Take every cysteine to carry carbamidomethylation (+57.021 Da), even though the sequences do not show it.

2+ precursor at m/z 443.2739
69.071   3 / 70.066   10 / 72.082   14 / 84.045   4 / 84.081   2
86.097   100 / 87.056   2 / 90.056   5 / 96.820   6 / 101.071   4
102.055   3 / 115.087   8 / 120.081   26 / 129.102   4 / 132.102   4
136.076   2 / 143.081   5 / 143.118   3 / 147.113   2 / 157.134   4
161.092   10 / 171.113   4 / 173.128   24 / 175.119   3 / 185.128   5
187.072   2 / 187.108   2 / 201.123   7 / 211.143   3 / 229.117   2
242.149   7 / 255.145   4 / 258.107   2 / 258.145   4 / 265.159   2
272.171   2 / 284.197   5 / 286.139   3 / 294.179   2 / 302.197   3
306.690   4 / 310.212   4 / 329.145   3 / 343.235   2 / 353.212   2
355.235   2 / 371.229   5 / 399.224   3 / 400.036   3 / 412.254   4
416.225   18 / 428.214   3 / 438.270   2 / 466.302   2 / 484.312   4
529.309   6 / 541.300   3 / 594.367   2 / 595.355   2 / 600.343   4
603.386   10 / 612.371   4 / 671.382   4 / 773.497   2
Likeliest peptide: SIGLIQLAA, 90%
Molecular formula: C40H72N10O12; Mass error: +0.1 ppm; Matched intensity: 53%; Cleavages seen: 7 of 8; Precursor neutral mass: 884.533 Da; Peptide ends: one end was not made by the enzyme; Order taken from the database: S1-I2
Peak labels: imm(Q-NH3) at 84.05; imm(L/I) at 86.10; y1 at 90.06; imm(Q) at 101.07; y2-H2O at 143.08; internal-IG-CO at 143.12; internal-LA-CO at 157.13; y2 at 161.09; internal-IG at 171.11; a2 at 173.13; internal-LA at 185.13; b2 at 201.12; internal-IQ at 242.15; b3 at 258.15; internal-IGL at 284.20; a4 at 343.24; internal-LIQ at 355.24; b4 at 371.23; internal-GLIQ at 412.25; b5-H2O at 466.30; b5 at 484.31; b6 at 612.37

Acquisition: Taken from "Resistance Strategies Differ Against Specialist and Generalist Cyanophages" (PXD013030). Recorded for this sample: organism: Synechococcus; treatment: uninfected. For digestion, trypsin was used. Acquisition: HCD on Q Exactive.